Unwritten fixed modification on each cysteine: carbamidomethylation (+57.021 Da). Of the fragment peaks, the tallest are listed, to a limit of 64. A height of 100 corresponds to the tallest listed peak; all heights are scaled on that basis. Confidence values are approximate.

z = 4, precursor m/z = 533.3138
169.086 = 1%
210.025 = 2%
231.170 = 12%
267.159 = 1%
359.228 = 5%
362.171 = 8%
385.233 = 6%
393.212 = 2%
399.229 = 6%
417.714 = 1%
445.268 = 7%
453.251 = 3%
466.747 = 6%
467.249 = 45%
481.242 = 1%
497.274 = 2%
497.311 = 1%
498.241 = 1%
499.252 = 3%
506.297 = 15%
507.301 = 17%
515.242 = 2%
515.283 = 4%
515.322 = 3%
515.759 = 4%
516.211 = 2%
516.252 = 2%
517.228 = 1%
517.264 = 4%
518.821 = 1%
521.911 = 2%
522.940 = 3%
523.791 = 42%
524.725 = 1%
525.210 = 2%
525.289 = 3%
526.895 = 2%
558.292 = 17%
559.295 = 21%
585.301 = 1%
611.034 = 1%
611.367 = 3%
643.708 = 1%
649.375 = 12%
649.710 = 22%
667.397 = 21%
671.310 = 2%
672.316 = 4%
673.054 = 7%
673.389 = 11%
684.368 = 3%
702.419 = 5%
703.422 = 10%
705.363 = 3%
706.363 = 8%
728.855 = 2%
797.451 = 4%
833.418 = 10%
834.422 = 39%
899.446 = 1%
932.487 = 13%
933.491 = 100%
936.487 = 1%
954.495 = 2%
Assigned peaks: 585.30 (y5), 667.40 (y12 2+), 445.27 (y12 3+), 611.03 (y16 3+), 649.38 (y17 3+), 673.05 (y18 3+), 684.37 (b6), 797.45 (b7), 399.23 (b7 2+), 611.37 (y16 3+ isotope), 649.71 (y17 3+ isotope), 673.39 (y18 3+ isotope)
Interpretation: LADDRILPSLPKLIGKSFF (confidence 90%)
PTMs: none; Elemental formula: C101H164N24O26; Monoisotopic mass: 2129.2249 Da; Precursor error: +0.6 ppm; Intensity explained: 18%; Source protein: Ribosomal protein L1 (CHLRE_07g314100v5, A8I645); Protein positions: 155-173; Protein's organism: Chlamydomonas reinhardtii; Precursor neutral mass: 2129.226 Da; Order not shown by the fragments: D4-I6, P8-I14, G15-F19

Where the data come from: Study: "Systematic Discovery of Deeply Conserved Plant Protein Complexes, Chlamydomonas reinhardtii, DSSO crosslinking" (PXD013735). This sample is of Chlamydomonas reinhardtii origin. Experimental condition: run type: fraction series; strain: UTEX 90; material: whole-cell native extract; treatment: DSSO crosslinking (0.5 mM, 1 hour); extract: size exclusion chromatography fraction of native extract; fraction: SEC fraction 14. Enzyme used for proteolysis: chymotrypsin. Mass spectrometer Orbitrap Fusion Lumos, fragmentation CID.